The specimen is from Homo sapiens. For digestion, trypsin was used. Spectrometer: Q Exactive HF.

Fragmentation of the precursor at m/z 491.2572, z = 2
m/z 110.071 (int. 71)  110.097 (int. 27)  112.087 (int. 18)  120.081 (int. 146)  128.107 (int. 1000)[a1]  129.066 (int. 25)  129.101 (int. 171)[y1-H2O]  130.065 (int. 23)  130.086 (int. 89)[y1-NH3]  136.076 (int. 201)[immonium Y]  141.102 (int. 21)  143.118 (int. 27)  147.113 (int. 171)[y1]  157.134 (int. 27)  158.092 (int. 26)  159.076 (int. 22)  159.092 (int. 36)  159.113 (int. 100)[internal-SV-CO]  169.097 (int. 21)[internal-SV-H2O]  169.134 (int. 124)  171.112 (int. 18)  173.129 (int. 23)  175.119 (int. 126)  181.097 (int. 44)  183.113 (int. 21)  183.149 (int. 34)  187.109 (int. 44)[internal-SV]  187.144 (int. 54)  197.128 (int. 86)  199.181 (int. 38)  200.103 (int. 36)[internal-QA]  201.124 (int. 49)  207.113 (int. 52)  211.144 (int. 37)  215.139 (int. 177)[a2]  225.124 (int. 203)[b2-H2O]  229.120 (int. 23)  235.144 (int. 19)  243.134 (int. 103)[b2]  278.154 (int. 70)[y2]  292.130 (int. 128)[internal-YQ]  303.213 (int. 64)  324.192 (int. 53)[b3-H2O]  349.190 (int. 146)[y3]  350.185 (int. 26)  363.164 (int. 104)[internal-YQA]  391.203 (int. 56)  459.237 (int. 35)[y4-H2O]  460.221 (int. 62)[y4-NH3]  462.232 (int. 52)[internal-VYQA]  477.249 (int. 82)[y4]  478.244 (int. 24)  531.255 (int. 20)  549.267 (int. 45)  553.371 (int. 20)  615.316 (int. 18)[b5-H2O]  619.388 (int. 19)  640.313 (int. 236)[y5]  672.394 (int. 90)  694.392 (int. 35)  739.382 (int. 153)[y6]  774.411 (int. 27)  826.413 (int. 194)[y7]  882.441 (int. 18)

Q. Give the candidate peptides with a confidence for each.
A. [+42.0106]-LSVYQAMK, probability 0.85

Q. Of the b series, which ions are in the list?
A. b2.